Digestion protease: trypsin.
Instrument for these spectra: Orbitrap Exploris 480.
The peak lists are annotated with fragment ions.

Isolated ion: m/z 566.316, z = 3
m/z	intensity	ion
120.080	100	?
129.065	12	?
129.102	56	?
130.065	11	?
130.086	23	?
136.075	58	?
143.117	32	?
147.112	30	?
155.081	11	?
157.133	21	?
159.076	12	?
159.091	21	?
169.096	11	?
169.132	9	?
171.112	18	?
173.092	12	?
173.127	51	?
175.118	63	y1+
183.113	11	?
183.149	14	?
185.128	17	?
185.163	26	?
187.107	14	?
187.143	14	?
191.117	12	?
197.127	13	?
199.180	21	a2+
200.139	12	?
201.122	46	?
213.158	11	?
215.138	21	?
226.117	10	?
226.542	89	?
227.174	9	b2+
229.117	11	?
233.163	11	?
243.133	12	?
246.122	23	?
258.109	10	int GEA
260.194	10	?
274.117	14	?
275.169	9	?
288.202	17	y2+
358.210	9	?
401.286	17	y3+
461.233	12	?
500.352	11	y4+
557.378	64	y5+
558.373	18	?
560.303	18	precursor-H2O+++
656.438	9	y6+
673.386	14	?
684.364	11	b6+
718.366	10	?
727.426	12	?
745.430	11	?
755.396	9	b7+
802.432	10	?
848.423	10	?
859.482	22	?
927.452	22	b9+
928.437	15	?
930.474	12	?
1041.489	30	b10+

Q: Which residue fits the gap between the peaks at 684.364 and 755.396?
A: The gap equals 71.032 and corresponds to alanine (A), which has a residue mass of 71.037.

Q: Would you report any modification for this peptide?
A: None.

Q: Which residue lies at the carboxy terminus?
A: Arginine, symbol R.

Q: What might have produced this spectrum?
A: LLDRGEAGDNVGVLLR, probability 0.99